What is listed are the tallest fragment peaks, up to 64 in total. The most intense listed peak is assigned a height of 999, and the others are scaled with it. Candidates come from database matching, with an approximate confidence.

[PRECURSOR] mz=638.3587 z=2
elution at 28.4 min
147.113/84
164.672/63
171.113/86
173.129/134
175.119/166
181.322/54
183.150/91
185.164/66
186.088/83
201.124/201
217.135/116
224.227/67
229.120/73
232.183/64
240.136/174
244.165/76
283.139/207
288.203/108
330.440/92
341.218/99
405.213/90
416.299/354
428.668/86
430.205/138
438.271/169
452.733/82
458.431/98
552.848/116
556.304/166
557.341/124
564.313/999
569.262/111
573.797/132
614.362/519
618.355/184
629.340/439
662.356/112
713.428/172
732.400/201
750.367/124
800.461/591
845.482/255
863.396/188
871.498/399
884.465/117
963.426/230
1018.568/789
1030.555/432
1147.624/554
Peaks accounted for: 175.119 [y1]; 240.136 [b2-H2O]; 405.213 [b3]; 557.341 [y5]; 614.362 [y6]; 662.356 [b6]; 713.428 [y7]; 800.461 [y8]; 871.498 [y9]; 1018.568 [y10]; 1030.555 [b10]
First choice: KEFASVGPTLAR - very high
Modifications: none | Molecular formula: C57H94N16O17 | Monoisotopic mass: 1274.6983 Da | Precursor mass error: +3.6 ppm | Bonds covered: 8 of 11 | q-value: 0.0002
Apparently also in the isolation window: FPGQLNSDLRK [z=2] - 147.113 [y1]; 416.299 [y3]; 618.355 [y5]; 732.400 [y6]; 845.482 [y7]

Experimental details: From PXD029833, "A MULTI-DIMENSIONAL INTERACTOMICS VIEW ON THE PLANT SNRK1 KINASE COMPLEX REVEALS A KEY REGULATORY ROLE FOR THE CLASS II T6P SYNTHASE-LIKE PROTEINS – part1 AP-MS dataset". The sample was sourced from Arabidopsis thaliana. GSrhino tag affinity purification on IgG magnetic beads from total protein extracts (some with DSP cross-linking or digitonin, or TAP), on-bead or in-solution Trypsin/Lys-C digestion, label-free LC-MS/MS on LTQ Orbitrap Velos or Q Exactive. The proteins underwent trypsin digestion.